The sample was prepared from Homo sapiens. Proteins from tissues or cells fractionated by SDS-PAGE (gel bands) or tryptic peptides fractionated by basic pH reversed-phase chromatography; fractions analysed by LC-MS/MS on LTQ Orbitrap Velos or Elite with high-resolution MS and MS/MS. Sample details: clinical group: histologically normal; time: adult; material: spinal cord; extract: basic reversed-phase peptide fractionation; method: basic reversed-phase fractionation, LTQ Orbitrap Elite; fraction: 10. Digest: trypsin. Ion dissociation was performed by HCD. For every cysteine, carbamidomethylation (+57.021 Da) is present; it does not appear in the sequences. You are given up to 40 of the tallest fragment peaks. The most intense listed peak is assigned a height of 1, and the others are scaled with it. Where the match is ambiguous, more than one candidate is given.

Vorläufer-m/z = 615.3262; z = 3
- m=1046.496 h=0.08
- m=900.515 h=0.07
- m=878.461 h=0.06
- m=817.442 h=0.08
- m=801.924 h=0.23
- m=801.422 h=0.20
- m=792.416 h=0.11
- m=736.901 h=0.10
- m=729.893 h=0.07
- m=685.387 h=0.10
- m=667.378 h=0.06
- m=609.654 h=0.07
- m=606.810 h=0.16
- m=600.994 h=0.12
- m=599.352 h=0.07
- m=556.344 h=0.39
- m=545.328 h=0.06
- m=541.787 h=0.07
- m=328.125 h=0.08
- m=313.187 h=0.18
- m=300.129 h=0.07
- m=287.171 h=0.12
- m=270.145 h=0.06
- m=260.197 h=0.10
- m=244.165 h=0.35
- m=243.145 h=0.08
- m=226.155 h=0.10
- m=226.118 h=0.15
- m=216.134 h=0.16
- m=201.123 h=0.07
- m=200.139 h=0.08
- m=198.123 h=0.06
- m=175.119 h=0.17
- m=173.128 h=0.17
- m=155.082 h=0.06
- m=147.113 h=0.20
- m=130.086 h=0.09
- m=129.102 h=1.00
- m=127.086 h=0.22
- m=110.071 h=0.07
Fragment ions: 129.102: y1-H2O, 130.086: y1-NH3, 147.113: y1, 226.118: b2-NH3, 226.155: y2-H2O, 243.145: b2, 244.165: y2, 313.187: int. PSK, 556.344: y5, 609.654: p-NH3+++, 667.378: y6-H2O, 685.387: y6, 736.901: y13++, 792.416: y14-H2O++, 801.422: y14++, 801.924: y14++ iso1, 900.515: y8
Proposed peptides:
  (carb)-AKEDDKTLSKEPSKPK | 0.90
Modifications: carbamylation on the N-terminus | Elemental formula: C78H134N22O29 | Calculated mass: 1842.9687 Da | Precursor error: -6.5 ppm | Cleavages seen: 7 of 15 | Protein: Neurofilament heavy polypeptide (NEFH, P12036) | Position in protein: 975-990 | Species: Homo sapiens | Precursor neutral mass: 1842.957 Da | Residues the ladder does not order: A1-K2, D4-L8, S9-K10, P12-K14